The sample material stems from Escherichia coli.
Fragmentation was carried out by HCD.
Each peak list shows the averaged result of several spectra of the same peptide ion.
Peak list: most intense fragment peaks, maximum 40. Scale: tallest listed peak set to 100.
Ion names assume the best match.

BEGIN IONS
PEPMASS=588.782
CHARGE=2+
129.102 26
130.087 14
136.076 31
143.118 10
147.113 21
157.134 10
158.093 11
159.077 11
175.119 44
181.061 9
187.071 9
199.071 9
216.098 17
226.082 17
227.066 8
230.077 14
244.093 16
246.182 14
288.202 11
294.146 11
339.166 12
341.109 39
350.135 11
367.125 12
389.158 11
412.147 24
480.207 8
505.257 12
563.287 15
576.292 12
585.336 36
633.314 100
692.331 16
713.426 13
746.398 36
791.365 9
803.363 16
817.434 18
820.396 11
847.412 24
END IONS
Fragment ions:
147.113,y1 +K
246.182,y2 +V
563.287,y5 +GME
692.331,y6 +E
820.396,y7 +Q
244.093,b2 +EN
129.102,y1-H2O
130.087,y1-NH3
803.363,y7-NH3
226.082,b2-H2O
227.066,b2-NH3
339.166,b3-H2O
216.098,a2
Call: ENLQEGMEVK (confidence 99%)
Formula: C48H81N13O19S; Share of listed intensity explained: 27%; Source protein: Small ribosomal subunit protein bS1 (rpsA, P0AG67); Organism: Escherichia coli